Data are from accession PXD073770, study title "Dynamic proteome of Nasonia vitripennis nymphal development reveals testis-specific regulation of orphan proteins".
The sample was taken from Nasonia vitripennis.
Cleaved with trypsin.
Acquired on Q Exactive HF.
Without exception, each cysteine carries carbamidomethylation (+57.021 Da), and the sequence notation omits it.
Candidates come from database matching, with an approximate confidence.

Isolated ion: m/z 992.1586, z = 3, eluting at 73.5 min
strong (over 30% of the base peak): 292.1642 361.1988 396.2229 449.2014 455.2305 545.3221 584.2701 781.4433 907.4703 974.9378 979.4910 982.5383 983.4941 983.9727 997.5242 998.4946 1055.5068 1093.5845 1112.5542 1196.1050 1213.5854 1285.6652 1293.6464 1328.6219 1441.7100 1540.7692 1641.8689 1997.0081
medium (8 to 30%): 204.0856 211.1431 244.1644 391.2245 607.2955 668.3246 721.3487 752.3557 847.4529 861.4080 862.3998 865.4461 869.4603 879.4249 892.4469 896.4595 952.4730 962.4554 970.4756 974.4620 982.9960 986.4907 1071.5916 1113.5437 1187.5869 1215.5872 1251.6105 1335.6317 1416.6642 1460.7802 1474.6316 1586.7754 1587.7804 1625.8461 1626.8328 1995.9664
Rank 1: YKYEPALNPDGSVVLDTDTDHVAIWR (confidence 0.99)
Modifications: none
Calculated monoisotopic mass: 2973.4509 Da
Precursor error: +1.0 ppm
Cleavages seen: 18 of 25
Peak labels: b2 (292.1642), y2 (361.1988), y6(2+) (391.2245), PALN internal (396.2229), b3 (455.2305), y4 (545.3221), b4 (584.2701), y10(2+) (607.2955), b12(2+) (668.3246), y12(2+) (721.3487), b6 (752.3557), y6 (781.4433), b7 (865.4461), y16(2+) (892.4469), y7 (896.4595), b8-NH3 (962.4554), b8 (979.4910), precursor-NH3(3+) (986.4907), y8 (997.5242), y18(2+) (998.4946), y19(2+) (1055.5068), y9 (1112.5542), y22-NH3(2+) (1187.5869), y22(2+) (1196.1050), y10 (1213.5854), b22(2+) (1215.5872), y23-H2O(2+) (1251.6105), y11 (1328.6219), b12 (1335.6317), b13-H2O (1416.6642), y12 (1441.7100), y13 (1540.7692), y18 (1995.9664)